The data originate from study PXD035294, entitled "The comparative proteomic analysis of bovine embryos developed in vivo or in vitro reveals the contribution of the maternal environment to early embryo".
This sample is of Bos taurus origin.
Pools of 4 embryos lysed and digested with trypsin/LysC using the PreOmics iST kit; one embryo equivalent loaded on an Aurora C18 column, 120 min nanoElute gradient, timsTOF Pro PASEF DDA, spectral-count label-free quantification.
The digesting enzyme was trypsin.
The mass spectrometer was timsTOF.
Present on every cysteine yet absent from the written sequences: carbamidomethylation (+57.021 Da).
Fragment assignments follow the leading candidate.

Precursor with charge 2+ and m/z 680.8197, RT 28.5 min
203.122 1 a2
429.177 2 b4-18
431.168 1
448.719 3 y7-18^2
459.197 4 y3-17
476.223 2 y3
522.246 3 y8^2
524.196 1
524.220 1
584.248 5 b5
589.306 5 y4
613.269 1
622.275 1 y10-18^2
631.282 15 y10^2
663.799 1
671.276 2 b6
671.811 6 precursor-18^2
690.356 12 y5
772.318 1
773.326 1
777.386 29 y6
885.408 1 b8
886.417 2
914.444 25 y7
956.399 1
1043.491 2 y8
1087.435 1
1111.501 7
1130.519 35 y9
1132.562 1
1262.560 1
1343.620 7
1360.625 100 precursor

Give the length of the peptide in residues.
11 residues long.

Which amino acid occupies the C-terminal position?
The residue is arginine (R).

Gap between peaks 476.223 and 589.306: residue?
A residue mass of 113.084, that of leucine or isoleucine (L/I), matches the observed gap of 113.083.

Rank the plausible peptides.
VMSEHSTLWDR
How sure: 99%
Alternatives: none

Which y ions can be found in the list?
y3, y4, y5, y6, y7, y8, y9 and y10.